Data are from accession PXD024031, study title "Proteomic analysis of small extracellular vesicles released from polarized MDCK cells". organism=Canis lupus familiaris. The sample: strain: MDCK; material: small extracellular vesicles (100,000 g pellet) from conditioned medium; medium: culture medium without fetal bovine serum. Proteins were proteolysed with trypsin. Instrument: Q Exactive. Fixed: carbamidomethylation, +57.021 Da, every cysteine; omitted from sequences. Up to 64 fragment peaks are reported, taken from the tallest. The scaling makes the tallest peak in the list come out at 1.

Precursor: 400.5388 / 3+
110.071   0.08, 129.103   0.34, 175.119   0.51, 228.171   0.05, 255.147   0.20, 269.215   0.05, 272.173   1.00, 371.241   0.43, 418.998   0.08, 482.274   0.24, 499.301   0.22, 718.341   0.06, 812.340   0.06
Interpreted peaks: y2 at 272.173, y1 at 175.119, y3 at 371.241, y4-NH3 at 482.274, y4 at 499.301, y2-NH3 at 255.147, b7-NH3 at 812.340, b2 at 228.171
Candidate: VKDENDQVPR (98%)
Modifications: none; Molecular formula: C49H82N16O19; Calculated monoisotopic mass: 1198.5942 Da; Mass error: +0.3 ppm; Source protein: Cadherin-16 (CDH16, A0A8C0RH91); Position in protein: 116-125; Taxon: Canis lupus; Observed mass: 1198.595 Da; Order taken from the database: V1-K2, D3-D6